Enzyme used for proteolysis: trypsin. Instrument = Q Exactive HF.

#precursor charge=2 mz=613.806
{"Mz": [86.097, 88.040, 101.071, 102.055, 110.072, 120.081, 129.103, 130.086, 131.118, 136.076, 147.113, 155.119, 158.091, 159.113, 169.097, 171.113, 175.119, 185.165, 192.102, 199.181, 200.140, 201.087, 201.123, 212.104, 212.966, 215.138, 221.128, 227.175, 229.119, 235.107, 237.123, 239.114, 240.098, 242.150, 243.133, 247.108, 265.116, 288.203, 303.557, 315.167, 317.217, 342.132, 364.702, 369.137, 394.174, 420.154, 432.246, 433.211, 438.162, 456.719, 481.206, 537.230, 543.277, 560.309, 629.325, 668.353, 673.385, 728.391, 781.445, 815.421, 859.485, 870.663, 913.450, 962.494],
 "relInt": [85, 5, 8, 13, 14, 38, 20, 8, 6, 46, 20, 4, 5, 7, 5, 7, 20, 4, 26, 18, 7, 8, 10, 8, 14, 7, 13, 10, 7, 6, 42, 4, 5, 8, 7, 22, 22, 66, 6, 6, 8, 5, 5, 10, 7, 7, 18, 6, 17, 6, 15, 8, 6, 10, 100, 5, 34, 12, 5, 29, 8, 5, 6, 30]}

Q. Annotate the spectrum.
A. imm L/I 86.10; imm D 88.04; imm E 102.06; imm F 120.08; imm Y 136.08; y1-NH3 158.09; y1 175.12; DI-CO internal 201.12; DI internal 229.12; FS internal 235.11; a2 237.12; b2-H2O 247.11; b2 265.12; y2 288.20; y5^2 315.17; PED internal 342.13; y6^2 364.70; b3-H2O 394.17; b4-H2O 481.21; y5 629.33; y6 728.39; y7 815.42; y8 962.49

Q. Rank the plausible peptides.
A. YTFSVPEDIR [0.99]

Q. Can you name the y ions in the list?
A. y1, y2, y5, y6, y7 and y8.

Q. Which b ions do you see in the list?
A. b2.

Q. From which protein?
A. Cadherin-5 (CDH5, Q6URK6), residues 261 to 270.